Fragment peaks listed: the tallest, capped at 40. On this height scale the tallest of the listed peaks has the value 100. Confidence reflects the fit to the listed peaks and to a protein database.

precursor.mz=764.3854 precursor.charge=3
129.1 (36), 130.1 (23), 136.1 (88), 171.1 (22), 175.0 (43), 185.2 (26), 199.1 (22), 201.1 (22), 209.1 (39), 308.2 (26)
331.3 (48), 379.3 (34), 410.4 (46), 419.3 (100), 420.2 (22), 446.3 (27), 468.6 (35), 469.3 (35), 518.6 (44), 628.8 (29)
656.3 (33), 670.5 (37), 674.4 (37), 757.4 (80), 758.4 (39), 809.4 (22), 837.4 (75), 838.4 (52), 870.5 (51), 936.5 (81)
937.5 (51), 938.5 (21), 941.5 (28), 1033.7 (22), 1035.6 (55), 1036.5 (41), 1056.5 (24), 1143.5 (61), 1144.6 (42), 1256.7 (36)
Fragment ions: 175.0: y1 +R | 331.3: y3 +VG | 446.3: y4 +D | 670.5: y6 +SH | 757.4: y7 +S | 379.3: y7 2+ | 870.5: y8 +L | 941.5: y9 +A | 1056.5: y10 +D | 1143.5: y11 +S | 1256.7: y12 +L | 628.8: y12 2+ | 419.3: b3 +RFD | 674.4: b6 +PGT | 837.4: b7 +Y | 936.5: b8 +V | 1035.6: b9 +V | 518.6: b9 2+ | 201.1: b3-H2O 2+ | 129.1: a1 | 809.4: y15 2+ or a7 | 136.1: Y immonium | 420.2: b3 isotope | 758.4: y7 isotope | 937.5: b8 isotope | 1036.5: b9 isotope | 1144.6: y11 isotope
ID: RFDPGTYVVLSDALSSHDVGR - 99%
Modifications: none; Theoretical neutral mass: 2290.1342 Da; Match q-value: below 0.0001; From protein: Homoserine O-acetyltransferase (metXA, A0QSZ0); Position in protein: 283-303; Taxon: Mycolicibacterium smegmatis; Precursor neutral mass: 2290.134 Da; Order not shown by the fragments: R1-D3, P4-T6, S16-H17, V19-G20

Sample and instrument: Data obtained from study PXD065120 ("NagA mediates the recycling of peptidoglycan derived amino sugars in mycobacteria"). Species: Mycolicibacterium smegmatis. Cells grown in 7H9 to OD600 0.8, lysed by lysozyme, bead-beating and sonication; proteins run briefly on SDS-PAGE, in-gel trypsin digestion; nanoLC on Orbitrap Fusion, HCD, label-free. Sample details: material: whole cells; medium: Middlebrook 7H9; time: mid-exponential phase (OD600 0.8); genotype: wild type. The protein sample was treated with trypsin for digestion. Run on Orbitrap Fusion. The fragment scans are low resolution (about ±0.5 m/z).